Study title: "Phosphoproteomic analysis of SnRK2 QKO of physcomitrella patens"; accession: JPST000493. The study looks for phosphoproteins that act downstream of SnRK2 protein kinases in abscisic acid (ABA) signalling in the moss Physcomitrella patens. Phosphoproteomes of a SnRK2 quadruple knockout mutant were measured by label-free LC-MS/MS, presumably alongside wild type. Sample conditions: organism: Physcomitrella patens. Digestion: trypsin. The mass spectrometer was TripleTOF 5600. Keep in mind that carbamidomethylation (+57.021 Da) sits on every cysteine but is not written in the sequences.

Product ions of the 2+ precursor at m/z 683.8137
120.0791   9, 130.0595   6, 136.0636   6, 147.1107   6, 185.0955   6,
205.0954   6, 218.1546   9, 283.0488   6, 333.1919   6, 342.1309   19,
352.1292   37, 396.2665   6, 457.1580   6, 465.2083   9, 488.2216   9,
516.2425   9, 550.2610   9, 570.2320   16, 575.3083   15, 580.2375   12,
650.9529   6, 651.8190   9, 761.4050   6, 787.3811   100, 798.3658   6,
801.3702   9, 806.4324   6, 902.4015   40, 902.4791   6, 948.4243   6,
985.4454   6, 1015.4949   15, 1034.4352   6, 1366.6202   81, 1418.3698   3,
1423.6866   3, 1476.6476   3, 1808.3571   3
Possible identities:
- FGM[Oxidation]LDPDEIDAK [likely]
- FGM[Oxidation]LDPEEIDGK [unlikely]
Different peptides fit this precursor.
Precursor neutral mass: 1365.613 Da
Ion assignments (best match):
787.3811	y7
902.4015	y8
352.1292	b3
570.2320	internal PDEID
575.3083	y5
1015.4949	y9
580.2375	b5
120.0791	F immonium
465.2083	b4
516.2425	b5-CH4SO
147.1107	y1
205.0954	b2
1034.4352	b9